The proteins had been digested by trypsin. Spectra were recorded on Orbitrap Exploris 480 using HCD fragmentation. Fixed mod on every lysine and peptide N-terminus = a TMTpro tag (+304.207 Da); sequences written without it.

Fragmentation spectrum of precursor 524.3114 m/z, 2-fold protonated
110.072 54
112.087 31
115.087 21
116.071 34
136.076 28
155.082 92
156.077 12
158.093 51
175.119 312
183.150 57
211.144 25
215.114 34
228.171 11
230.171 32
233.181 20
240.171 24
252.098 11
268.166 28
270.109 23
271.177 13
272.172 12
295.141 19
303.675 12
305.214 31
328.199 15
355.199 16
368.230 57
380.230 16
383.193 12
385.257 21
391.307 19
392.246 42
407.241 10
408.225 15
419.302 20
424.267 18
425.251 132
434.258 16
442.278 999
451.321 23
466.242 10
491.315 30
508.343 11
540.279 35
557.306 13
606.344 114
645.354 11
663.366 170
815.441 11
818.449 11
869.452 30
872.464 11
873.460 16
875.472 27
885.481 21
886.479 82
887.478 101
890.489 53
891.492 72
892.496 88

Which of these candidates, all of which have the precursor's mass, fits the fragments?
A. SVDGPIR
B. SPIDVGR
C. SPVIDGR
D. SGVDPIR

The answer is A.

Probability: 0.99
Assignments: immonium R-NH3 (112.09); int(GP) (155.08); y1-NH3+ (158.09); y1+ (175.12); int(PI-CO) (183.15); int(PI) (211.14); int(GPI) (268.17); int(DGP) (270.11); y2-NH3+ (271.18); cleaved tag (305.21); y3-NH3+ (368.23); int(DGPI) (383.19); y3+ (385.26); b1+ (392.25); y4-H2O+ (424.27); y4-NH3+ (425.25); y4+ (442.28); b2+ (491.32); y5-NH3+ (540.28); y5+ (557.31); b3+ (606.34); b4-H2O+ (645.35); b4+ (663.37)